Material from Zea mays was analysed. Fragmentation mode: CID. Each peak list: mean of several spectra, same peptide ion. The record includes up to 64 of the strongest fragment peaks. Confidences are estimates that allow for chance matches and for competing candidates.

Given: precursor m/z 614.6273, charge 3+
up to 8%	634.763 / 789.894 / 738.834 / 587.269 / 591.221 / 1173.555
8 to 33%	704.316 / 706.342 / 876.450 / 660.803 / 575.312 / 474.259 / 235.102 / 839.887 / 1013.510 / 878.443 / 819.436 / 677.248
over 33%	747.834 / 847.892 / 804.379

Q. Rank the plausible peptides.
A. FSLSSFC(+57.02)HGIMTEIGR
Probability: 99%

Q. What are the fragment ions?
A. {"235.102": "b(2)", "474.259": "y(4)", "575.312": "y(5)", "587.269": "y(10) 2+", "660.803": "y(11) 2+", "704.316": "y(12) 2+", "706.342": "y(6)", "738.834": "y(13)-H2O 2+", "747.834": "y(13) 2+", "804.379": "y(14) 2+", "819.436": "y(7)", "847.892": "y(15) 2+", "876.450": "y(8)", "1013.510": "y(9)", "1173.555": "y(10)"}

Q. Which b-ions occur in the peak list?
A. b2.

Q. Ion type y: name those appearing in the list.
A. y4, y5, y6, y7, y8, y9, y10, y11, y12, y13, y14 and y15.